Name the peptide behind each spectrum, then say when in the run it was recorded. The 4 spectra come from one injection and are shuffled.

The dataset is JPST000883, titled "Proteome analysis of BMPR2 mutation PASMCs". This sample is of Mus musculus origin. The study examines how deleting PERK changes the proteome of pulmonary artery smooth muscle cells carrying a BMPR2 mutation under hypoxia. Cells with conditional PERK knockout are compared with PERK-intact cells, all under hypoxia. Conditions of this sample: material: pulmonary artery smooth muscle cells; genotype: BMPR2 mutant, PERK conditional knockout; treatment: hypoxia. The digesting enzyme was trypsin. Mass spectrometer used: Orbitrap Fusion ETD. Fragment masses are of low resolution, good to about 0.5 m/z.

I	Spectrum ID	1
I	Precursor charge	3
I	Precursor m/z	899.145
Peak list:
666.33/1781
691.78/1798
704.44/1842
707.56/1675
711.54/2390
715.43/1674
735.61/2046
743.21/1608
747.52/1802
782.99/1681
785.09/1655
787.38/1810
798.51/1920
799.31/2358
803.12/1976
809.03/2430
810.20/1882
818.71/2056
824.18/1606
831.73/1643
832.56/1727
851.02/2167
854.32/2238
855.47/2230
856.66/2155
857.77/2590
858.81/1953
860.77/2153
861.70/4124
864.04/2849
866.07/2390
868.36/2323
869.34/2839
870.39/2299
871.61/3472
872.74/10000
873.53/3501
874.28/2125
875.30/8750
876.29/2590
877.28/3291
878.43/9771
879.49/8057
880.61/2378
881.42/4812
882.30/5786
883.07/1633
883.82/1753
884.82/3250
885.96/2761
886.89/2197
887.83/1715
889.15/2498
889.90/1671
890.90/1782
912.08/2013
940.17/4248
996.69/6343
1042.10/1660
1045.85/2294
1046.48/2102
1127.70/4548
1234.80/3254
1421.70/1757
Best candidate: VKDVYVITDQIPVFVTMSQKNDR (prob. 0.99)
Peak identities:
704.44: b_6
711.54: y_12(2+)
747.52: y_6
878.43: y_7
940.17: y_16(2+)
996.69: y_17(2+)
1127.70: y_19(2+)
1234.80: y_21(2+)
1421.70: y_12
RT: 67.7 min

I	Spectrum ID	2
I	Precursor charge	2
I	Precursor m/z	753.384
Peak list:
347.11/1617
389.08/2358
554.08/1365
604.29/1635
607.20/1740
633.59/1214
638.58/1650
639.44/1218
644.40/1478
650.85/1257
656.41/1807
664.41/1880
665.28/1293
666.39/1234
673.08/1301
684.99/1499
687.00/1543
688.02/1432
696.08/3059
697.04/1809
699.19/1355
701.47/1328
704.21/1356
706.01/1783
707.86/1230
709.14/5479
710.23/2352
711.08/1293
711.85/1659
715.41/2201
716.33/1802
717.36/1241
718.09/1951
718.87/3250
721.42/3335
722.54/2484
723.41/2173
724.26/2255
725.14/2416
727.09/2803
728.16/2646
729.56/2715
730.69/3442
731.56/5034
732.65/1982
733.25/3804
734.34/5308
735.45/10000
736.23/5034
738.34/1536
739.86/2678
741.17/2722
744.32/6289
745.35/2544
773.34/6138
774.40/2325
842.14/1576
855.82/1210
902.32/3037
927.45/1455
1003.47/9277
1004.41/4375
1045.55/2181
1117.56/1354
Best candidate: GGPYKTEPATDLTR (prob. 0.99)
Peak identities:
347.11: a_4
389.08: y_3
604.29: b_6
733.25: b_7
744.32: parent-H2O(2+)
773.34: y_7
774.40: y_7 13C
902.32: y_8
1003.47: y_9
1004.41: y_9 13C
1117.56: b_11
RT: 20.3 min

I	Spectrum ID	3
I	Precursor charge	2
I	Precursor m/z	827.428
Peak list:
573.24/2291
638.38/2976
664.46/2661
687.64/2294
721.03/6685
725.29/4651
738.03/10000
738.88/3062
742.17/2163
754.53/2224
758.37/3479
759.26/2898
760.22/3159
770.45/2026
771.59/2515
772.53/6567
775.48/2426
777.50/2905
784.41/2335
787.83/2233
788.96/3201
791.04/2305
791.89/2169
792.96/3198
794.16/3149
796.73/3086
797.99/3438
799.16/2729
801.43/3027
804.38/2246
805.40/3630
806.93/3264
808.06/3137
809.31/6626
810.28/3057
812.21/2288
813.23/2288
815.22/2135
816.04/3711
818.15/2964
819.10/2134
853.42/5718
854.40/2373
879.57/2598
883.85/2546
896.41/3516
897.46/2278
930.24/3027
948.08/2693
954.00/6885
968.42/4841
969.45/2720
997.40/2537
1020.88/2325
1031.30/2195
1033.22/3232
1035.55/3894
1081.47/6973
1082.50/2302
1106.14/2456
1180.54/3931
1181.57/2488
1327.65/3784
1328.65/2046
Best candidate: NVIFVIDKSGSMMGR (prob. 0.99)
Peak identities:
573.24: b_5
638.38: y_6
664.46: y_12(2+)
721.03: y_13(2+)
725.29: y_7
770.45: y_14(2+)
784.41: b_7-NH3
801.43: b_7
853.42: y_8
854.40: y_8 13C
968.42: y_9
969.45: y_9 13C
1081.47: y_10
1082.50: y_10 13C
1180.54: y_11
1181.57: y_11 13C
1327.65: y_12
1328.65: y_12 13C
RT: 53.8 min

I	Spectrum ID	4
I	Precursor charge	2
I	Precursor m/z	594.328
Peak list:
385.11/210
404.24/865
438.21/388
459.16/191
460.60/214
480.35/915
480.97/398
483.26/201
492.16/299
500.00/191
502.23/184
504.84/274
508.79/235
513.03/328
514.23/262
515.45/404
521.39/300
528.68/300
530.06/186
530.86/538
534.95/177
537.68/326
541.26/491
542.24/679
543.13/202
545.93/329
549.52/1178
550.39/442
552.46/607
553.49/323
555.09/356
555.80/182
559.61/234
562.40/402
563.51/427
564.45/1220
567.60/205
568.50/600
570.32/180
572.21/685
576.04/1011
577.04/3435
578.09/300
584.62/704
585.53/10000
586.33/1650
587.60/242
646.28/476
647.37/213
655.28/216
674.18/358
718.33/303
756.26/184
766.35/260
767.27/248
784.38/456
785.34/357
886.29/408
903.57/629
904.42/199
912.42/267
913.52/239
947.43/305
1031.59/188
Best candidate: QRQELEKTR (prob. 0.98)
Peak identities:
404.24: y_3
542.24: b_4
543.13: b_4 13C
585.53: parent-H2O(2+)
646.28: y_5
647.37: y_5 13C
655.28: b_5
766.35: b_6-H2O
784.38: b_6
903.57: y_7
904.42: y_7 13C
912.42: b_7
RT: 6.2 min